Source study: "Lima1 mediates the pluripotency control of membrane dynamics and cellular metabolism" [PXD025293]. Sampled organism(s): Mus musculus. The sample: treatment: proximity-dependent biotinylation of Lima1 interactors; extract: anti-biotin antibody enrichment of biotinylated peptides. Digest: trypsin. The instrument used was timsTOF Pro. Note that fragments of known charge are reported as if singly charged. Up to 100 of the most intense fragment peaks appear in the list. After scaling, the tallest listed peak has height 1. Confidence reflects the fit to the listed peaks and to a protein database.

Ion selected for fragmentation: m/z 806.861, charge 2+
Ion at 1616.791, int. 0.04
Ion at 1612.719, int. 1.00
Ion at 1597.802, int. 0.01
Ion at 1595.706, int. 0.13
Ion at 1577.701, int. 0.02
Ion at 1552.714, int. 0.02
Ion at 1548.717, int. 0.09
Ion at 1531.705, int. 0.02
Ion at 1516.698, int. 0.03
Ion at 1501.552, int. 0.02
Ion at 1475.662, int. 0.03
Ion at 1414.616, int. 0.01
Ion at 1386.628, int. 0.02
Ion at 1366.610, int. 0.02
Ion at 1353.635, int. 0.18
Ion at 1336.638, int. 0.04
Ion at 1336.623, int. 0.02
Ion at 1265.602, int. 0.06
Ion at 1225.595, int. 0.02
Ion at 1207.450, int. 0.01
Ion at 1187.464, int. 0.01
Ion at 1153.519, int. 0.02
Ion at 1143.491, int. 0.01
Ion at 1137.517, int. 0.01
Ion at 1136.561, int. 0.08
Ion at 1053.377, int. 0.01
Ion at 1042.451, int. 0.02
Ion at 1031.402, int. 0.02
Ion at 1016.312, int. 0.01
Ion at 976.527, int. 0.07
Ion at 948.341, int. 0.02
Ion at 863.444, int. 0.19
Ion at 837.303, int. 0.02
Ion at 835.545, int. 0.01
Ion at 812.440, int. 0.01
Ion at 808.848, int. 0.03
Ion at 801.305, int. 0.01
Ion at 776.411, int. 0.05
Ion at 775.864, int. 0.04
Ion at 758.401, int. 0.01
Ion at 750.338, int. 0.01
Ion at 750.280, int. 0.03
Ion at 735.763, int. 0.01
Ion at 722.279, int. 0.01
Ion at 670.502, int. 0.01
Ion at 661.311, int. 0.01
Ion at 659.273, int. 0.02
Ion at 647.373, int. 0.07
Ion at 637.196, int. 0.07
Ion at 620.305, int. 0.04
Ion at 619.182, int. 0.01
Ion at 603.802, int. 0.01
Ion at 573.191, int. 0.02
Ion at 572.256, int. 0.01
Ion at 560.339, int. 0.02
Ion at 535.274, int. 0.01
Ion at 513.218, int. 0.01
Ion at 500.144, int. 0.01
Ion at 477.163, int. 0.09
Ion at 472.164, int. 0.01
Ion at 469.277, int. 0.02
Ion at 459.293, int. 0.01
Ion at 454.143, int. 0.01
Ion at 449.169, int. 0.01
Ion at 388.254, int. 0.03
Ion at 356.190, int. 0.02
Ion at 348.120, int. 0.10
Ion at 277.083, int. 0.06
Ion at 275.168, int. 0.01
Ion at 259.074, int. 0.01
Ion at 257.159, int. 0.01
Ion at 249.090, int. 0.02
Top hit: M[+15.9949]EAEC[+57.0215]LSESTALQK (confident)
Modifications: oxidation on M1 and carbamidomethylation on C5; Calculated monoisotopic mass: 1611.7120 Da; Backbone bonds with an ion: 11 of 13; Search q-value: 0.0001; From protein: Fatty acid synthase (Fasn, P19096); Protein positions: 1124-1137; Neutral mass: 1611.707 Da
What each peak is: y2 275.17, y3 388.25, y4 459.29, y5 560.34, y6 647.37, y7 776.41, y8 863.44, y9 976.53, y10 1136.56, y11 1265.60, y12 1336.64, b2 277.08, b3 348.12, b4 477.16, b5 637.20, b6 750.28, b7 837.30, b9 1053.38, y2-H2O 257.16, y7-H2O 758.40, b2-H2O 259.07, b5-CH4SO 573.19, b5-H2O 619.18, b8-H2O 948.34, b11-H2O 1207.45, a2 249.09, a4 449.17, a6 722.28, precursor 1612.72